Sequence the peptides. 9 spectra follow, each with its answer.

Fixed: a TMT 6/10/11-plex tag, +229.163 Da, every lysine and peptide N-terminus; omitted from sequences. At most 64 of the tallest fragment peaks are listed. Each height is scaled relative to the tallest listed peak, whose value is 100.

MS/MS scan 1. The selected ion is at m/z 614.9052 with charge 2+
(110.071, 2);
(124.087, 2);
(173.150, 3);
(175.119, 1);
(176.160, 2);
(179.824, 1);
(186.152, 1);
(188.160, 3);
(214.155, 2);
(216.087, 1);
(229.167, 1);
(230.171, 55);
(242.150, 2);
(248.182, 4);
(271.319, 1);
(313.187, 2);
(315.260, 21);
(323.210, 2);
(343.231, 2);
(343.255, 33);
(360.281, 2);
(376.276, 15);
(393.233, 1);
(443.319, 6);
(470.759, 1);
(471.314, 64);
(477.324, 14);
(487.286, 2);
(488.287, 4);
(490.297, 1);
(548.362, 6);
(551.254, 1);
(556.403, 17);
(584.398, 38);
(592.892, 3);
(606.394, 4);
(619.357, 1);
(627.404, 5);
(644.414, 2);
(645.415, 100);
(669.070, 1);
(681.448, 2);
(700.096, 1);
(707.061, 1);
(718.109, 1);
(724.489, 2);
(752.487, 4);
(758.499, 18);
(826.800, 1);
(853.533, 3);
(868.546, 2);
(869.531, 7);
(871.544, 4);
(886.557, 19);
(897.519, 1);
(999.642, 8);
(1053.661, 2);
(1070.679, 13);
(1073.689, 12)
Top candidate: IQLPATK
Confidence: 0.99
Fragment ions: 376.276 -> y1 | 477.324 -> y2 | 548.362 -> y3 | 645.415 -> y4 | 323.210 -> y4^2 | 758.499 -> y5 | 886.557 -> y6 | 343.255 -> b1 | 471.314 -> b2 | 584.398 -> b3 | 681.448 -> b4 | 752.487 -> b5 | 853.533 -> b6 | 627.404 -> y4-H2O | 868.546 -> y6-H2O | 869.531 -> y6-NH3 | 315.260 -> a1 | 443.319 -> a2 | 556.403 -> a3 | 724.489 -> a5 | 606.394 -> parent-NH3^2 | 214.155 -> internal QL-CO | 242.150 -> internal QL | 230.171 -> intact tag

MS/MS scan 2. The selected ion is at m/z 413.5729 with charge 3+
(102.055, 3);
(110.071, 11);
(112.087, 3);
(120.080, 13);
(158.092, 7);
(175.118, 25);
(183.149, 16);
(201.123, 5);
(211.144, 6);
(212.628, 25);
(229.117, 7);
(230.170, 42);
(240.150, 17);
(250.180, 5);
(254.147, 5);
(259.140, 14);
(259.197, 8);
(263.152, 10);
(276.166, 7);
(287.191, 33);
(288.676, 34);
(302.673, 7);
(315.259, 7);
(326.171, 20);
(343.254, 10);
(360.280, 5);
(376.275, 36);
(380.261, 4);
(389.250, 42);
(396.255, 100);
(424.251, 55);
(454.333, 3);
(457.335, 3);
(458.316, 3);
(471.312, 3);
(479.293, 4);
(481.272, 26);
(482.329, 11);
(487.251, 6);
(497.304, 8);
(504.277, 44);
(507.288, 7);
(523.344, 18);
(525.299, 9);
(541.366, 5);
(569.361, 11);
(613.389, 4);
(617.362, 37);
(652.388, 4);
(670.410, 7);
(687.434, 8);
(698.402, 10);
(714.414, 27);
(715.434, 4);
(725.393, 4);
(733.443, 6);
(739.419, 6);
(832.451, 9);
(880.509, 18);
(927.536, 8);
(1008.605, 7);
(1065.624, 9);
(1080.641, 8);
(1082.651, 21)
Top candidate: GHTPLDLTR
Confidence: 0.99
Fragment ions: 175.118 -> y1 | 276.166 -> y2 | 389.250 -> y3 | 504.277 -> y4 | 617.362 -> y5 | 714.414 -> y6 | 287.191 -> b1 | 424.251 -> b2 | 212.628 -> b2^2 | 525.299 -> b3 | 263.152 -> b3^2 | 158.092 -> y1-NH3 | 259.140 -> y2-NH3 | 487.251 -> y4-NH3 | 507.288 -> b3-H2O | 254.147 -> b3-H2O^2 | 302.673 -> b4-H2O^2 | 832.451 -> b6-H2O | 259.197 -> a1 | 396.255 -> a2 | 497.304 -> a3 | 183.149 -> internal PL-CO | 201.123 -> internal LD-CO | 211.144 -> internal PL | 229.117 -> internal LD | 326.171 -> internal PLD | 110.071 -> immonium H | 112.087 -> immonium R-NH3 | 230.170 -> intact tag

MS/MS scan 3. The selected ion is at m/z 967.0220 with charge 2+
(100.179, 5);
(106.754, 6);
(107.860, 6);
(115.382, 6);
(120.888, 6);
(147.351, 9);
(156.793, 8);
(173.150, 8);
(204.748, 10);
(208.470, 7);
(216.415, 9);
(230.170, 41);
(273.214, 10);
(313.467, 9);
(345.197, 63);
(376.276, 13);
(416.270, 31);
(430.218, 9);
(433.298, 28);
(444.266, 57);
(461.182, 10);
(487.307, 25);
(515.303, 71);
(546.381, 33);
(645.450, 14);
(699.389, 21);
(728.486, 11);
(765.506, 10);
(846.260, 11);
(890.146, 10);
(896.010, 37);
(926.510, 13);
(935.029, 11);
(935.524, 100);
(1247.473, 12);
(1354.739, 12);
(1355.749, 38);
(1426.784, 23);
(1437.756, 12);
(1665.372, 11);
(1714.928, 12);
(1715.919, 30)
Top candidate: DVAPSPESEM[Oxidation]VLGK
Confidence: 0.99
Fragment ions: 376.276 -> y1 | 433.298 -> y2 | 546.381 -> y3 | 645.450 -> y4 | 345.197 -> b1 | 444.266 -> b2 | 515.303 -> b3 | 699.389 -> b5 | 728.486 -> y5-CH4SO | 1354.739 -> y11-CH4SO | 416.270 -> a2 | 487.307 -> a3 | 230.170 -> intact tag

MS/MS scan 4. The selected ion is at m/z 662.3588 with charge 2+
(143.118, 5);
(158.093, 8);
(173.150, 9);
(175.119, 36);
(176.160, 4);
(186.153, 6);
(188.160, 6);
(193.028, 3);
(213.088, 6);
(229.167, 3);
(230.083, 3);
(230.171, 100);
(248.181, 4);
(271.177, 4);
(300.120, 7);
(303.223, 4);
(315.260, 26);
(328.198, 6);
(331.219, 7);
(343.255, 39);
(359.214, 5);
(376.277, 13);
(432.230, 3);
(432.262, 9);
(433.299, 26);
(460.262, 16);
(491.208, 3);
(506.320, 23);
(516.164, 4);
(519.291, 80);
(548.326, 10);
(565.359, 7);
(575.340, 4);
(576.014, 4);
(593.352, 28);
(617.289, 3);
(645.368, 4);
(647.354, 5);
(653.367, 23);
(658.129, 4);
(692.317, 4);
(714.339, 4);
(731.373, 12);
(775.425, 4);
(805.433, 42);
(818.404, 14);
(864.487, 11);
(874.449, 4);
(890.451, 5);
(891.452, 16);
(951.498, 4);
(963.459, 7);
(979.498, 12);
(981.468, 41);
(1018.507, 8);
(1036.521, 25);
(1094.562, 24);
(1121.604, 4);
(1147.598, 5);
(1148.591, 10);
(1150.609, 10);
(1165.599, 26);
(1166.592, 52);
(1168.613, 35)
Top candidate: LYSPDSSGIR
Confidence: 0.99
Fragment ions: 175.119 -> y1 | 432.262 -> y4 | 519.291 -> y5 | 731.373 -> y7 | 818.404 -> y8 | 981.468 -> y9 | 343.255 -> b1 | 506.320 -> b2 | 593.352 -> b3 | 805.433 -> b5 | 979.498 -> b7 | 1036.521 -> b8 | 158.093 -> y1-NH3 | 271.177 -> y2-NH3 | 328.198 -> y3-NH3 | 617.289 -> y6-NH3 | 714.339 -> y7-NH3 | 963.459 -> y9-H2O | 575.340 -> b3-H2O | 874.449 -> b6-H2O | 1018.507 -> b8-H2O | 315.260 -> a1 | 565.359 -> a3 | 951.498 -> a7 | 213.088 -> internal PD | 300.120 -> internal SPD | 230.171 -> intact tag

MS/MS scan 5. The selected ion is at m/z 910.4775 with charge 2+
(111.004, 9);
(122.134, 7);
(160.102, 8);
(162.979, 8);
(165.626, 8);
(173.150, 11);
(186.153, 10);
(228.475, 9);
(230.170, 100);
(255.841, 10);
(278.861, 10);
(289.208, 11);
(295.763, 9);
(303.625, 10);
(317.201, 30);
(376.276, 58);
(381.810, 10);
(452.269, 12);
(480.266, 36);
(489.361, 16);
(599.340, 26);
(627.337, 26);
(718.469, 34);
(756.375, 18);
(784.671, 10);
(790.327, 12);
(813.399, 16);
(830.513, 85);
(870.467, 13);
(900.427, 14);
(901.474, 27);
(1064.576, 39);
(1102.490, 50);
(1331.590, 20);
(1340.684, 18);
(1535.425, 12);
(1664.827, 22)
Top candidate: SYFEGSSDTQLK
Confidence: 0.99
Fragment ions: 376.276 -> y1 | 489.361 -> y2 | 718.469 -> y4 | 1064.576 -> y8 | 1340.684 -> y10 | 317.201 -> b1 | 480.266 -> b2 | 627.337 -> b3 | 756.375 -> b4 | 813.399 -> b5 | 900.427 -> b6 | 1102.490 -> b8 | 1331.590 -> b10 | 289.208 -> a1 | 452.269 -> a2 | 599.340 -> a3 | 901.474 -> parent-H2O^2 | 230.170 -> intact tag

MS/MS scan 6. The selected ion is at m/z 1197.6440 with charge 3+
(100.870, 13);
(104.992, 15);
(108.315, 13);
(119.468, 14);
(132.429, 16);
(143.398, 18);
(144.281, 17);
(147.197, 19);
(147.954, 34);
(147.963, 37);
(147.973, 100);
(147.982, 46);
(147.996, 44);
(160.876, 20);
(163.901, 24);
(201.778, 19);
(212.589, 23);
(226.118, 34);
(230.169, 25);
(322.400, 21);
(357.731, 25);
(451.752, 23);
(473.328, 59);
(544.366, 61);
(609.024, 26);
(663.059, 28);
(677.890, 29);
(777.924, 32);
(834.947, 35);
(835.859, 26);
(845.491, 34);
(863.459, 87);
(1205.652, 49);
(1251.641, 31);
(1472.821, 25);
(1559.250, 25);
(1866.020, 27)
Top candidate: ALQRPSTTAAQAENGPAPQPAVTTSAATEAPK
Confidence: 0.90
Fragment ions: 473.328 -> y2 | 544.366 -> y3 | 845.491 -> y6 | 1205.652 -> y10 | 1472.821 -> y13 | 1866.020 -> y17 | 677.890 -> b11^2 | 777.924 -> b13^2 | 834.947 -> b14^2 | 863.459 -> b15^2 | 226.118 -> internal GPA | 230.169 -> intact tag

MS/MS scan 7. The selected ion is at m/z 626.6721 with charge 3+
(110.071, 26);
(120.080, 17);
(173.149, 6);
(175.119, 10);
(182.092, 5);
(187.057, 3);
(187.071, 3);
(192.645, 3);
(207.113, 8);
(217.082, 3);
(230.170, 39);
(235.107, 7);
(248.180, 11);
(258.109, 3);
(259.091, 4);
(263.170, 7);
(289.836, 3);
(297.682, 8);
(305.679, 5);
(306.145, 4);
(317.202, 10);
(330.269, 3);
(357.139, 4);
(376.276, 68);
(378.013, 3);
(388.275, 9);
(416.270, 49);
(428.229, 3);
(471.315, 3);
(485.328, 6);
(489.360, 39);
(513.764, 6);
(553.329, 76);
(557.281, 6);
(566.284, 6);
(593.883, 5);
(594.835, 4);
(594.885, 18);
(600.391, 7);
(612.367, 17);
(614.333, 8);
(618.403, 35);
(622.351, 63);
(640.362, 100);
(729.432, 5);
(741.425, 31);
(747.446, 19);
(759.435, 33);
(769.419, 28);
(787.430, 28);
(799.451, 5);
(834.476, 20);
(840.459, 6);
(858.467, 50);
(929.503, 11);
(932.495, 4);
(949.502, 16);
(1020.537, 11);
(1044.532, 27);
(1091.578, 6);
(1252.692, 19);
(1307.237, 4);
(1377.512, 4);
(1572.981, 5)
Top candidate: SVHSFAADSEELK
Confidence: 0.99
Fragment ions: 376.276 -> y1 | 489.360 -> y2 | 618.403 -> y3 | 747.446 -> y4 | 834.476 -> y5 | 949.502 -> y6 | 1020.537 -> y7 | 1091.578 -> y8 | 317.202 -> b1 | 416.270 -> b2 | 553.329 -> b3 | 640.362 -> b4 | 787.430 -> b5 | 858.467 -> b6 | 929.503 -> b7 | 1044.532 -> b8 | 566.284 -> b9^2 | 600.391 -> y3-H2O | 729.432 -> y4-H2O | 622.351 -> b4-H2O | 769.419 -> b5-H2O | 840.459 -> b6-H2O | 513.764 -> b8-H2O^2 | 557.281 -> b9-H2O^2 | 388.275 -> a2 | 612.367 -> a4 | 759.435 -> a5 | 187.071 -> internal AD | 207.113 -> internal SF-CO | 217.082 -> internal SE | 235.107 -> internal SF | 258.109 -> internal AAD | 259.091 -> internal EE | 306.145 -> internal SFA | 110.071 -> immonium H | 120.080 -> immonium F | 230.170 -> intact tag

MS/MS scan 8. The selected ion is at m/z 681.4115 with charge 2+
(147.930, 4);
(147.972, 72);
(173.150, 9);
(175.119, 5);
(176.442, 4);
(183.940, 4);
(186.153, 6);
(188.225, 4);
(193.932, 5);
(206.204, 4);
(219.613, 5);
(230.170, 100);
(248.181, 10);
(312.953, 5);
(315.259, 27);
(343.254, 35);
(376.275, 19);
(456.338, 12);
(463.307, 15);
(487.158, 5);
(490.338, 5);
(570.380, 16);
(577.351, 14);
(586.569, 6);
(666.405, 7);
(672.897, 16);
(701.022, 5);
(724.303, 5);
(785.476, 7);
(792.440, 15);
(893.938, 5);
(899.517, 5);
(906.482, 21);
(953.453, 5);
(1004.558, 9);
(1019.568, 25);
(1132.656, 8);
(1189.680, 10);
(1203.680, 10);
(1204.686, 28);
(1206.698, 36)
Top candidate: ILNSQNSK
Confidence: 0.99
Fragment ions: 376.275 -> y1 | 463.307 -> y2 | 577.351 -> y3 | 792.440 -> y5 | 906.482 -> y6 | 1019.568 -> y7 | 343.254 -> b1 | 456.338 -> b2 | 570.380 -> b3 | 785.476 -> b5 | 899.517 -> b6 | 315.259 -> a1 | 672.897 -> parent-NH3^2 | 230.170 -> intact tag

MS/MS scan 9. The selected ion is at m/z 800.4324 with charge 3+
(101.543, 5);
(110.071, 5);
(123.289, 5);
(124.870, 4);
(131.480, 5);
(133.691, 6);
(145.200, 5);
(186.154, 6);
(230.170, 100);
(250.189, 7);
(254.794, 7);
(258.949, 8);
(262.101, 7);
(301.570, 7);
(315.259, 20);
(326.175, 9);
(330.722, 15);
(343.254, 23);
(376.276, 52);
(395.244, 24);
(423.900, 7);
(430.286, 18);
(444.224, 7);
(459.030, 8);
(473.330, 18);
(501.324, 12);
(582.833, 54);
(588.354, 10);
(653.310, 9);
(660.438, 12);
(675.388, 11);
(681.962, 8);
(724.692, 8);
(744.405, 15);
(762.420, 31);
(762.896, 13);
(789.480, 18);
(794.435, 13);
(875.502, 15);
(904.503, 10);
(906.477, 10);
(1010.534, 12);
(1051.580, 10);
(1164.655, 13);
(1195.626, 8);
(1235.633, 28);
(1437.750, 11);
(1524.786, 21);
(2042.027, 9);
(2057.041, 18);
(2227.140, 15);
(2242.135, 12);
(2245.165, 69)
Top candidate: LSASSSISSADLFDEQRK
Confidence: 0.99
Fragment ions: 376.276 -> y1 | 660.438 -> y3 | 330.722 -> y3^2 | 789.480 -> y4 | 395.244 -> y4^2 | 904.503 -> y5 | 1051.580 -> y6 | 1164.655 -> y7 | 582.833 -> y7^2 | 1437.750 -> y10 | 1524.786 -> y11 | 762.896 -> y11^2 | 906.477 -> y14^2 | 2057.041 -> y17 | 343.254 -> b1 | 430.286 -> b2 | 501.324 -> b3 | 588.354 -> b4 | 675.388 -> b5 | 762.420 -> b6 | 875.502 -> b7 | 1235.633 -> b11 | 744.405 -> b6-H2O | 315.259 -> a1 | 473.330 -> a3 | 794.435 -> parent-H2O^3 | 262.101 -> internal SSS | 230.170 -> intact tag

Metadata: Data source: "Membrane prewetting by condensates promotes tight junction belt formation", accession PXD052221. Sample source (organism): Canis lupus familiaris. Time-resolved APEX2 proximity proteomics of ZO-1 in MDCK-II cells after a calcium switch, to follow how tight junction composition changes during belt assembly. Samples are compared with the calcium-depleted state (time zero) using TMT10plex labelling. The enzyme used for digestion was trypsin. The instrument was Orbitrap Fusion Lumos.